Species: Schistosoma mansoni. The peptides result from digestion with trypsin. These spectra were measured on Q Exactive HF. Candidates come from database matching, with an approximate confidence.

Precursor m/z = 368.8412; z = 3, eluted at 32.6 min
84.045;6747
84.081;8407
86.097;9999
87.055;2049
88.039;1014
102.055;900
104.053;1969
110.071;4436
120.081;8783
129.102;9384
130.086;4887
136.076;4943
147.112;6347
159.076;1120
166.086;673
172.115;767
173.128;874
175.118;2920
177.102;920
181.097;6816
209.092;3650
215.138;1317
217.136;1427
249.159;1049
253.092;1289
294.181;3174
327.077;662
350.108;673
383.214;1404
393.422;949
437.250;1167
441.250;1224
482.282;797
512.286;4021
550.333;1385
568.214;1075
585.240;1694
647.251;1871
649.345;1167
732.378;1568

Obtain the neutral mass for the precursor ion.
Result 1103.502 Da; calc: (m/z − 1.00728) × 3.

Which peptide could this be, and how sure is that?
EPNDHAFFK 99%

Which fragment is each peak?
84.05 -> imm(E-H2O), 84.08 -> imm(K-NH3), 87.06 -> imm(N), 88.04 -> imm(D), 102.06 -> a1, 110.07 -> imm(H), 120.08 -> imm(F), 129.10 -> y1-H2O, 130.09 -> y1-NH3, 147.11 -> y1, 209.09 -> b2-H2O, 294.18 -> y2, 441.25 -> y3, 512.29 -> y4, 649.35 -> y5